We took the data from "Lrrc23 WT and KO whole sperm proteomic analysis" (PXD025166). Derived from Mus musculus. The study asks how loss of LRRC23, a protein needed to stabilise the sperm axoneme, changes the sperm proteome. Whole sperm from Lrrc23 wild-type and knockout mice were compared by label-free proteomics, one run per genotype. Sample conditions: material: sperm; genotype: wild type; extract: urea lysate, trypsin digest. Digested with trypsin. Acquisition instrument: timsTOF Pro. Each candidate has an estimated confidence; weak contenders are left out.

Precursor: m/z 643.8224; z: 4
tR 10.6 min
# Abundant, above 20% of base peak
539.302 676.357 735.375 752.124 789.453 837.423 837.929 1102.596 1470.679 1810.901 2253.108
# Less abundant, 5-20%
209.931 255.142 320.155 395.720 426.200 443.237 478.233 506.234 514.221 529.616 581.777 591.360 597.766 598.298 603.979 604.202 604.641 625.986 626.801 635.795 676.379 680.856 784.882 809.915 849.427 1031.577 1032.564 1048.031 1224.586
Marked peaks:
y4 539.302
y5 676.357
y6 789.453
y8 1031.577
y9 1102.596
y16(3+) 603.979
y18(2+) 1048.031
y20 2253.108
b2 320.155
b4 478.233
b13 1470.679
y13-18(2+) 735.375
b10-18(2+) 598.298
Matches: {"(cam)-YVGTWVHGQQEGAAELIHLNHR": "35%"}